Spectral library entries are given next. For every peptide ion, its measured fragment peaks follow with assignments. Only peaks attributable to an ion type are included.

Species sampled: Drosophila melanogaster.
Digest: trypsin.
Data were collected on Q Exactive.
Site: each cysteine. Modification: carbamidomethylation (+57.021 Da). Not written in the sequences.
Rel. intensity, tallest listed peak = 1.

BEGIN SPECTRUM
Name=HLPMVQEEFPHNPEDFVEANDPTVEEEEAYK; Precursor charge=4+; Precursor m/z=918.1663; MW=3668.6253
mz	relative abundance	Annotation
102.055	0.05	immonium E
110.072	0.15	immonium H
120.081	0.15	immonium F
130.086	0.05	y1-NH3+
136.076	0.06	immonium Y
147.113	0.10	y1+
171.113	0.03	internal-PT-CO
181.097	0.04	internal-PT-H2O
199.108	0.03	internal-PT
223.155	0.30	a2+
229.118	0.03	internal-VE
251.150	0.52	b2+
301.114	0.06	internal-AND
310.176	0.04	y2+
381.213	0.03	y3+
510.253	0.03	y4+
639.293	0.03	y5+
706.364	0.04	b6+
730.341	0.04	b12++
768.339	0.08	y6+
897.386	0.35	y7+
900.905	0.20	b15++
964.450	0.03	b8+
974.444	0.04	b16++
996.448	0.15	y8+
1023.975	0.04	b17++
1097.485	0.10	y9+
1111.512	0.06	b9+
1124.017	0.03	b19++
1194.555	1.00	y10+
1309.566	0.04	y11+
1423.602	0.03	y12+
1947.881	0.63	b16+
2046.941	0.32	b17+
2175.964	0.17	b18+
END SPECTRUM
P(correct): 99%